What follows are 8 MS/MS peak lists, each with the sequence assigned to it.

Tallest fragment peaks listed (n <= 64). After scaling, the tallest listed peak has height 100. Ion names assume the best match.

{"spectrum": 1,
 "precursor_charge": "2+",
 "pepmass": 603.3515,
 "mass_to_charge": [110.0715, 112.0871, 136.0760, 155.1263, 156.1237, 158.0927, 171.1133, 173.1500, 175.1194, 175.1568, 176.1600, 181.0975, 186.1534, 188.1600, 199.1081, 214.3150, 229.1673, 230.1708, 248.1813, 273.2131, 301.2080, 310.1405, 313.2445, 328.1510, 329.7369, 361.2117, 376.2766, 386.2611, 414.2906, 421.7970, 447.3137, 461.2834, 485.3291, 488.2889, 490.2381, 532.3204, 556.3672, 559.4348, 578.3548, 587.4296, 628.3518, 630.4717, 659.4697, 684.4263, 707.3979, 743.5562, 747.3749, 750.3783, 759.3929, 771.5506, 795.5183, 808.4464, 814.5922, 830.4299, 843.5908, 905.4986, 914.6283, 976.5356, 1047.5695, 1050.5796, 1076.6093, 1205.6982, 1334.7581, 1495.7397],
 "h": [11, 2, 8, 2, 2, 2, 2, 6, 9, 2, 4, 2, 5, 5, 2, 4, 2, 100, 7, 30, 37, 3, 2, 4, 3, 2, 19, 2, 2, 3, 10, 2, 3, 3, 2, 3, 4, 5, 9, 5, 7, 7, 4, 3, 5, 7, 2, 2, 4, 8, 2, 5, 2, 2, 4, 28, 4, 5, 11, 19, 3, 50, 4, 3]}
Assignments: {"y1": 376.2766, "y2": 447.3137, "y3": 578.3548, "y4": 707.3979, "y5": 808.4464, "y6": 905.4986, "b1": 301.2080, "b4": 628.3518, "b5": 759.3929, "b6": 830.4299, "a1": 273.2131, "parent": 1205.6982, "int. PTE-18": 310.1405, "int. PTE": 328.1510, "intact tag": 230.1708}
Rank 1: (tmt)-APTEMAK(tmt)
Estimated probability: 0.99
Lower-ranked matches: none close

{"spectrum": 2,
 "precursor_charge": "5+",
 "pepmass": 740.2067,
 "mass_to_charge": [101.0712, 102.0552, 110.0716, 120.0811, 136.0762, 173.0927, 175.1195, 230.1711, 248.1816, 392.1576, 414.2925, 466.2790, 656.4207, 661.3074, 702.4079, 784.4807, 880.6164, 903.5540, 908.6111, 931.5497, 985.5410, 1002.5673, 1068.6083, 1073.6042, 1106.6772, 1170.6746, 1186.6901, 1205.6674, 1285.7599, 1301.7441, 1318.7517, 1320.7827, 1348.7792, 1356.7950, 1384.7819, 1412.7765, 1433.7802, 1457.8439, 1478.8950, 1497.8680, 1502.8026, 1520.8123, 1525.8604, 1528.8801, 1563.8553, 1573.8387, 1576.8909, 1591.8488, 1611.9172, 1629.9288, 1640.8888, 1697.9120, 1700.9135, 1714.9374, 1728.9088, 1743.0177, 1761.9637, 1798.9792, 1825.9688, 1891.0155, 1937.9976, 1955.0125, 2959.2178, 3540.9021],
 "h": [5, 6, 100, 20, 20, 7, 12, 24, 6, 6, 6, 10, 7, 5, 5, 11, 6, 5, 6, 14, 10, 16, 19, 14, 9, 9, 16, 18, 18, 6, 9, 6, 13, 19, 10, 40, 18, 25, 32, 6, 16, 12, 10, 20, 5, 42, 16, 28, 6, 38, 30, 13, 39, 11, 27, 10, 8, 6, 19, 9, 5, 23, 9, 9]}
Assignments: {"y1": 175.1195, "y4": 466.2790, "y8": 1002.5673, "y9": 1073.6042, "y10": 1186.6901, "y11": 1285.7599, "y12": 1356.7950, "y13": 1457.8439, "y14": 1528.8801, "y15": 1629.9288, "y16": 1743.0177, "b2": 414.2925, "b4": 908.6111, "b6": 1170.6746, "b9": 1412.7765, "b10": 1525.8604, "b11": 1640.8888, "b12": 1697.9120, "b13": 1825.9688, "b14": 1955.0125, "b29^2+": 1761.9637, "y6-17": 702.4079, "y8-17": 985.5410, "y15-18": 1611.9172, "b6-64": 1106.6772, "b9-64": 1348.7792, "b11-64": 1576.8909, "b14-64": 1891.0155, "b14-17": 1937.9976, "a4": 880.6164, "a9": 1384.7819, "a10": 1497.8680, "int. TA": 173.0927, "imm. Q": 101.0712, "imm. E": 102.0552, "imm. H": 110.0716, "intact tag": 230.1711}
Rank 1: (tmt)-ALK(tmt)HM(ox)DGGQIDGQEITATAVLAPWPRPPPR
Estimated probability: 0.99
Lower-ranked matches: none close

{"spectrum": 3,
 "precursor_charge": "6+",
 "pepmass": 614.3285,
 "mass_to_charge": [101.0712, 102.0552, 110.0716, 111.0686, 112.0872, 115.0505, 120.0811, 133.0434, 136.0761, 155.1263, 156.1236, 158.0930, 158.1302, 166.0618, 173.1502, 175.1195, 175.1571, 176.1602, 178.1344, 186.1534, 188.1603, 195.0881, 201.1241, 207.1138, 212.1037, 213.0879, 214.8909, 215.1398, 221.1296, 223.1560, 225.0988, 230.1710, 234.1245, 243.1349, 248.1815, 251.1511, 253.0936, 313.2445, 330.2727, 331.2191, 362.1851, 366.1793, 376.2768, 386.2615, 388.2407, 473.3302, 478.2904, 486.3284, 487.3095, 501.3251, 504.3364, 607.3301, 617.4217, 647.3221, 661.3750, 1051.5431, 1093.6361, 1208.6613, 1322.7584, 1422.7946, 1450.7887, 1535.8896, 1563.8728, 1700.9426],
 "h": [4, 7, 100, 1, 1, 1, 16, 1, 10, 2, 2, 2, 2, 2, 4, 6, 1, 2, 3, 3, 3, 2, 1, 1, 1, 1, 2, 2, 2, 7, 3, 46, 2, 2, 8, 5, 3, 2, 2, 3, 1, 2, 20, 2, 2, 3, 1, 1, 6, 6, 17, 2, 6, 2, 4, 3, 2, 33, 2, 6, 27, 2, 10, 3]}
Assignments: {"y1": 376.2768, "y2": 504.3364, "y3": 617.4217, "b1": 331.2191, "b2": 478.2904, "b3": 607.3301, "b5": 1093.6361, "b6": 1208.6613, "b7^2+": 661.3750, "b8": 1450.7887, "b9": 1563.8728, "b10": 1700.9426, "y2-18": 486.3284, "y2-17": 487.3095, "a8": 1422.7946, "int. TL": 215.1398, "int. LH-28": 223.1560, "int. SH": 225.0988, "int. IE": 243.1349, "int. LH": 251.1511, "int. DH": 253.0936, "int. LDH": 366.1793, "imm. Q": 101.0712, "imm. E": 102.0552, "imm. H": 110.0716, "imm. F": 120.0811, "intact tag": 230.1710}
Rank 1: (tmt)-TFEEK(tmt)DIELHLESSSHQETLDHIQK(tmt)
Estimated probability: 0.99
Lower-ranked matches: none close

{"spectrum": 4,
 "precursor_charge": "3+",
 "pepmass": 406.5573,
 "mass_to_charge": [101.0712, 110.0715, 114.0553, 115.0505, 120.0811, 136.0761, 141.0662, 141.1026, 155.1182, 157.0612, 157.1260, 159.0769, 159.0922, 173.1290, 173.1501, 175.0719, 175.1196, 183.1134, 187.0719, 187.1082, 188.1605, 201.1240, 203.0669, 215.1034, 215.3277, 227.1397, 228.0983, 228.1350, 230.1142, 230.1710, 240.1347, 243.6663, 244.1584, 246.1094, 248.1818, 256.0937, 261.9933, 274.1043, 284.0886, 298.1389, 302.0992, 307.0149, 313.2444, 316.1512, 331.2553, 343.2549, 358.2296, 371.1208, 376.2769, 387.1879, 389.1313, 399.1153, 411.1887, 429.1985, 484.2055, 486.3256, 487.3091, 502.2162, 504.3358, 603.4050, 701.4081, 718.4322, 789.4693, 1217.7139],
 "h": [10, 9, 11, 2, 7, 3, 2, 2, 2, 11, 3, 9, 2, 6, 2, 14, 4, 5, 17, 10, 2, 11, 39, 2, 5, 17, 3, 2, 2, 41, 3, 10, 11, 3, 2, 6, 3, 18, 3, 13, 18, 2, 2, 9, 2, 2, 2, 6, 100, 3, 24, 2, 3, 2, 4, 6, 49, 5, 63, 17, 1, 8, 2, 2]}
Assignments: {"y1": 376.2769, "y2": 504.3358, "y3": 603.4050, "y4": 718.4322, "y5": 789.4693, "b1": 114.0553, "b2": 227.1397, "b4": 429.1985, "y2-18": 486.3256, "y2-17": 487.3091, "y2-17^2+": 244.1584, "y4-17": 701.4081, "b4-18": 411.1887, "int. DA-28": 159.0769, "int. LS-28": 173.1290, "int. SD-28": 175.0719, "int. LS-18": 183.1134, "int. DA": 187.0719, "int. DV-28": 187.1082, "int. LS": 201.1240, "int. SD": 203.0669, "int. DV": 215.1034, "int. VQ": 228.1350, "int. SDA-18": 256.0937, "int. SDA": 274.1043, "int. LSD-18": 298.1389, "int. DAD": 302.0992, "int. LSD": 316.1512, "int. LSDA": 387.1879, "int. SDAD": 389.1313, "imm. Q": 101.0712, "intact tag": 230.1710}
Rank 1: (ac)-ALSDADVQK(tmt)
Estimated probability: 0.99
Lower-ranked matches: none close

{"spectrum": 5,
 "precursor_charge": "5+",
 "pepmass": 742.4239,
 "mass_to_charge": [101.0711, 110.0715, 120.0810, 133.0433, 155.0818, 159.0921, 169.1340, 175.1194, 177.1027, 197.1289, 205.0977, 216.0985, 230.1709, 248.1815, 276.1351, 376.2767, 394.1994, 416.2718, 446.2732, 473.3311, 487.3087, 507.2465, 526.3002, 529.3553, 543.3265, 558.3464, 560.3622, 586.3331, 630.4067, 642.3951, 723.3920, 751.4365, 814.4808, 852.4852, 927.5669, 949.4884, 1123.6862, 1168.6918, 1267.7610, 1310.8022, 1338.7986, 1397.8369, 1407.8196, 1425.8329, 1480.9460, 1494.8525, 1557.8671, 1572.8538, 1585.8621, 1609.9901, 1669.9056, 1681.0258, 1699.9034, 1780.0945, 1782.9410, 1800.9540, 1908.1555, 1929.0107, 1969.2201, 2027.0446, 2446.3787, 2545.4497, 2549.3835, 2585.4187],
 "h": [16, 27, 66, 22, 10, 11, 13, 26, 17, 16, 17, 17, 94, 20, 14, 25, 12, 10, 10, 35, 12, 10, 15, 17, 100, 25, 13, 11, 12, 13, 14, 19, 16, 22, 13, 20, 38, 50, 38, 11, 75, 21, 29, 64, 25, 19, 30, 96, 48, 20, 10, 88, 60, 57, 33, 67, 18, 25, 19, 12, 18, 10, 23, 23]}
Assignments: {"y1": 175.1194, "y4": 446.2732, "y5": 543.3265, "y6": 642.3951, "y8": 814.4808, "y9": 927.5669, "y11": 1123.6862, "y12": 1480.9460, "y13": 1609.9901, "y14": 1681.0258, "y15": 1780.0945, "y16": 1908.1555, "b2": 416.2718, "b3": 529.3553, "b4": 630.4067, "b9": 1168.6918, "b10": 1267.7610, "b11": 1338.7986, "b12": 1425.8329, "b13": 1585.8621, "b14": 1699.9034, "b15": 1800.9540, "b16": 1929.0107, "b20": 2585.4187, "y5-17": 526.3002, "b12-18": 1407.8196, "b15-18": 1782.9410, "a11": 1310.8022, "a12": 1397.8369, "a13": 1557.8671, "int. PG": 155.0818, "int. PV-28": 169.1340, "int. PV": 197.1289, "int. NT": 216.0985, "int. EK(tmt)": 487.3087, "int. AEK(tmt)": 558.3464, "imm. Q": 101.0711, "imm. C(cam)": 133.0433, "intact tag": 230.1709}
Rank 1: (tmt)-SVLTPLRGDVASC(cam)NTQVAEK(tmt)PVLTAVPGITR
Estimated probability: 0.99
Lower-ranked matches: none close

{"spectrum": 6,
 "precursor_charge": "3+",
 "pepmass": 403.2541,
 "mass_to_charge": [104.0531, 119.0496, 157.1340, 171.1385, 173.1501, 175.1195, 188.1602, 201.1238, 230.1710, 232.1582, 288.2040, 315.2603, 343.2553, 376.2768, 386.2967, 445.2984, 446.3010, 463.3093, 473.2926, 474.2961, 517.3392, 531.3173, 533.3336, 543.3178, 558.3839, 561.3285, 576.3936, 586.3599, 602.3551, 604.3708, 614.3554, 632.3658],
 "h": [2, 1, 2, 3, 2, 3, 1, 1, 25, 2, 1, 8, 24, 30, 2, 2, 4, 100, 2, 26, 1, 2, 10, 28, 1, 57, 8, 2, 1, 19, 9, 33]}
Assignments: {"y1": 376.2768, "y2": 463.3093, "y2^2+": 232.1582, "y3": 576.3936, "b1": 343.2553, "b2": 474.2961, "b3": 561.3285, "b4": 632.3658, "y2-18": 445.2984, "y3-18": 558.3839, "b3-18": 543.3178, "b4-18": 614.3554, "a1": 315.2603, "a2": 446.3010, "a3": 533.3336, "a4": 604.3708, "int. IS": 201.1238, "imm. M": 104.0531, "intact tag": 230.1710}
Rank 1: (tmt)-LMSAISK(tmt)
Estimated probability: 0.99
Lower-ranked matches: none close

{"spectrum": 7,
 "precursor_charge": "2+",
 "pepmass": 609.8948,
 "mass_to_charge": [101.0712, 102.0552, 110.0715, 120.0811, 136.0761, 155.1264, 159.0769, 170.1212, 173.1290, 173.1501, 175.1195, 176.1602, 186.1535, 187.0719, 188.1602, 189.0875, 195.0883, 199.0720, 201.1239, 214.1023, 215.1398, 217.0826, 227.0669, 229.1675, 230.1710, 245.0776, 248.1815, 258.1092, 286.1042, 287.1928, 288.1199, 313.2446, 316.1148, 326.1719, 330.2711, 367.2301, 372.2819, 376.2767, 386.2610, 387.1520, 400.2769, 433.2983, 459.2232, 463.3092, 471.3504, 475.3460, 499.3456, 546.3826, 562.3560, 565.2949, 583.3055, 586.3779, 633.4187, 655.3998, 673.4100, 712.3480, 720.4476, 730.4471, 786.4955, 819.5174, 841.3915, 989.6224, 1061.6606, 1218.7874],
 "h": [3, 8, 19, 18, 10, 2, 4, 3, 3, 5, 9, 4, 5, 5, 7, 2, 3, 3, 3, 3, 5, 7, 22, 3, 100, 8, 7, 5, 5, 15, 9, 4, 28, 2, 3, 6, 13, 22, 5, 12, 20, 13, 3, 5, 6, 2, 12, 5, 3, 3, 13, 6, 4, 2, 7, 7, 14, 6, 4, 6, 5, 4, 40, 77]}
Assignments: {"y1": 376.2767, "y2": 433.2983, "y3": 546.3826, "y4": 633.4187, "y5": 720.4476, "y6": 819.5174, "b1": 287.1928, "b2": 400.2769, "b3": 499.3456, "b4": 586.3779, "b5": 673.4100, "b6": 786.4955, "b5-18": 655.3998, "a2": 372.2819, "a3": 471.3504, "parent": 1218.7874, "intact tag": 230.1710}
Rank 1: (tmt)-GLVSSLGK(tmt)
Estimated probability: 0.99
Lower-ranked matches: none close

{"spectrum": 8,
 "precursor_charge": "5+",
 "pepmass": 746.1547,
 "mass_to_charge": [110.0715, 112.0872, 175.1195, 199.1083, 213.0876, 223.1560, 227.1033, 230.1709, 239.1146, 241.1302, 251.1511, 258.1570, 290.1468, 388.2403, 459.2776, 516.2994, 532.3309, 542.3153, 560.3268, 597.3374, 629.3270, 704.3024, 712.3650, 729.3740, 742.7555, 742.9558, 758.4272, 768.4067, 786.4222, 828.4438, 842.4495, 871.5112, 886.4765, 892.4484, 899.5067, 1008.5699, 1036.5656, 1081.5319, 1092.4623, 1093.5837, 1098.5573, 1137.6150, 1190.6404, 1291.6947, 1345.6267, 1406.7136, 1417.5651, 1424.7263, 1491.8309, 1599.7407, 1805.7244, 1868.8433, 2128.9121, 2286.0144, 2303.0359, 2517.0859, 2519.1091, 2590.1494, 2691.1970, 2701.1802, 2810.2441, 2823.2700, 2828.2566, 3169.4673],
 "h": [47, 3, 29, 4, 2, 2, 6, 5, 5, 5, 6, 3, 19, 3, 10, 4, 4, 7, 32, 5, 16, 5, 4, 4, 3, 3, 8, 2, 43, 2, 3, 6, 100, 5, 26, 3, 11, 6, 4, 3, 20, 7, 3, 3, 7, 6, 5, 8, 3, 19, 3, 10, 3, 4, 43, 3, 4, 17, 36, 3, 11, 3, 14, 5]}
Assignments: {"y1": 175.1195, "y2": 290.1468, "y5": 629.3270, "y7": 886.4765, "y9": 1098.5573, "y14": 1599.7407, "y17": 1868.8433, "y20": 2303.0359, "y22": 2519.1091, "y23": 2590.1494, "y24": 2691.1970, "y25": 2828.2566, "b2": 388.2403, "b3": 459.2776, "b4": 560.3268, "b6": 786.4222, "b7": 899.5067, "b8": 1036.5656, "b9": 1137.6150, "b12": 1424.7263, "y9-17": 1081.5319, "y20-17": 2286.0144, "y25-18": 2810.2441, "b4-18": 542.3153, "b6-18": 768.4067, "b10-18": 1190.6404, "b11-18": 1291.6947, "b12-18": 1406.7136, "b25-18": 2823.2700, "a4": 532.3309, "a6": 758.4272, "a7": 871.5112, "a8": 1008.5699, "parent-17^5+": 742.7555, "int. TP": 199.1083, "int. PD": 213.0876, "int. LH-28": 223.1560, "int. PE": 227.1033, "int. HT": 239.1146, "int. LH": 251.1511, "int. TR": 258.1570, "imm. H": 110.0715, "imm. R-17": 112.0872, "intact tag": 230.1709, "parent-17^5+ iso1": 742.9558}
Rank 1: (tmt)-GTATPELHTATDYRDGPDGNSNEPDTRPLEDR
Estimated probability: 0.99
Lower-ranked matches: none close

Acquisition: In terms of species, the sample is from Homo sapiens. The peptides come from proteins digested with trypsin. Source instrument: Q Exactive HF-X. Fragments with a clear isotope pattern were recalculated as singly charged ions.